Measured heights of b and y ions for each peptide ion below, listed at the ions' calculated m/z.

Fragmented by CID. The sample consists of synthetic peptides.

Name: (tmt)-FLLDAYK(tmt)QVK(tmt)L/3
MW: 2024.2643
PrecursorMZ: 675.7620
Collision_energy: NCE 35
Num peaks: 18
245.18 1 y2(2+)
377.24 7 b1
489.36 12 y2
490.32 9 b2
537.38 5 y5(2+)
588.43 6 y3
603.41 7 b3
618.91 15 y6(2+)
654.43 100 y7(2+)
655.40 21 b7(2+)
711.94 8 y8(2+)
716.49 5 y4
718.43 34 b4
719.43 22 b8(2+)
768.96 15 b9(2+)
789.47 4 b5
825.02 15 y10(2+)
952.53 2 b6

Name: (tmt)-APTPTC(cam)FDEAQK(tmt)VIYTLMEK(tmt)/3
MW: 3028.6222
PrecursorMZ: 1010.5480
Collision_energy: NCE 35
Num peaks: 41
301.21 14 b1
376.28 36 y1
398.26 3 b2
499.31 9 b3
505.32 21 y2
507.28 3 y6(2+)
563.82 2 y7(2+)
596.36 3 b4
613.36 5 y8(2+)
636.36 23 y3
697.41 3 b5
749.44 23 y4
791.99 11 y9(2+)
850.49 29 y5
856.02 20 y10(2+)
857.44 14 b6
891.53 33 y11(2+)
902.97 55 b12(2+)
952.50 53 b13(2+)
956.05 44 y12(2+)
1013.55 9 y6
1087.10 18 y14(2+)
1090.58 23 b15(2+)
1119.53 45 b8
1126.64 30 y7
1141.10 8 b16(2+)
1167.12 8 y15(2+)
1197.64 3 b17(2+)
1217.64 3 y16(2+)
1225.71 17 y8
1248.58 11 b9
1263.16 5 b18(2+)
1266.17 45 y17(2+)
1316.69 8 y18(2+)
1319.61 12 b10
1327.68 30 b19(2+)
1365.22 100 y19(2+)
1447.67 5 b11
1582.96 3 y9
1711.02 3 y10
1782.06 2 y11

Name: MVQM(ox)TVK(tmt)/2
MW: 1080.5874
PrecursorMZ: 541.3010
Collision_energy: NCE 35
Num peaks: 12
231.12 6 b2
359.17 13 b3
362.22 2 y4(2+)
376.28 100 y1
426.25 81 y5(2+)
475.34 39 y2
506.21 19 b4
576.39 28 y3
607.26 16 b5
706.33 23 b6
723.43 24 y4
851.49 6 y5

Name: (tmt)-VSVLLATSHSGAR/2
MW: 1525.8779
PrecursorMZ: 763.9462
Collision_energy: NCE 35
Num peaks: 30
303.18 4 y3
329.24 31 b1
358.18 3 y7(2+)
390.21 5 y4
416.27 33 b2
450.24 1 y9(2+)
515.34 38 b3
527.27 13 y5
556.31 8 y11(2+)
569.35 7 b9(2+)
599.83 8 y12(2+)
612.86 7 b10(2+)
614.30 21 y6
628.42 65 b4
641.37 8 b11(2+)
676.89 30 b12(2+)
715.35 40 y7
741.51 100 b5
786.39 48 y8
812.54 31 b6
899.47 57 y9
913.59 16 b7
1000.62 7 b8
1012.55 58 y10
1111.62 25 y11
1137.68 4 b9
1198.65 89 y12
1224.71 6 b10
1281.74 1 b11
1352.77 23 b12

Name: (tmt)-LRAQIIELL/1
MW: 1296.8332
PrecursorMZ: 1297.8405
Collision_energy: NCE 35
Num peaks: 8
499.36 6 b2
570.39 5 b3
698.45 5 b4
811.54 5 b5
924.62 9 b6
955.59 7 y8
1053.66 100 b7
1166.75 28 b8

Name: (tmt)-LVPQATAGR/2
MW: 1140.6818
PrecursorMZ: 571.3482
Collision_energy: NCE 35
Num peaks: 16
175.12 3 y1
303.18 1 y3
343.25 49 b1
350.69 1 y7(2+)
404.23 4 y4
442.32 73 b2
475.26 4 y5
539.38 2 b3
603.32 2 y6
667.43 8 b4
700.37 100 y7
738.47 8 b5
799.44 34 y8
839.52 7 b6
910.56 6 b7
967.58 7 b8

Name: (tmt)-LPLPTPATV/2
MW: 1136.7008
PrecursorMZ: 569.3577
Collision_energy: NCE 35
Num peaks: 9
219.13 6 y2
343.25 8 b1
387.22 72 y4
488.27 3 y5
553.39 35 b3
585.32 27 y6
751.49 100 b5
795.46 6 y8
919.58 11 b7

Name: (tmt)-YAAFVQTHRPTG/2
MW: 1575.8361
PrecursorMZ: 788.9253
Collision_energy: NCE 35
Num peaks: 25
274.14 3 y3
393.23 25 b1
430.24 10 y4
464.27 32 b2
535.31 31 b3
557.29 3 y10(2+)
567.30 15 y5
574.31 7 b8(2+)
592.81 4 y11(2+)
652.36 100 b9(2+)
668.35 16 y6
682.38 32 b4
700.89 8 b10(2+)
751.41 68 b11(2+)
781.44 35 b5
796.41 9 y7
895.47 21 y8
909.50 26 b6
1010.55 16 b7
1042.54 35 y9
1113.58 31 y10
1147.61 11 b8
1184.62 43 y11
1303.71 6 b9
1400.76 3 b10

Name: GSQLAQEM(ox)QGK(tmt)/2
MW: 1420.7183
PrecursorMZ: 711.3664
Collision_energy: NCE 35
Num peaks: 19
273.12 15 b3
376.28 34 y1
386.20 20 b4
433.30 90 y2
457.24 45 b5
483.25 9 y6(2+)
518.77 22 y7(2+)
561.36 56 y3
575.31 46 y8(2+)
585.30 29 b6
639.34 29 y9(2+)
682.86 5 y10(2+)
837.43 92 y5
861.38 26 b8
965.49 100 y6
989.44 34 b9
1036.53 68 y7
1046.46 19 b10
1149.61 10 y8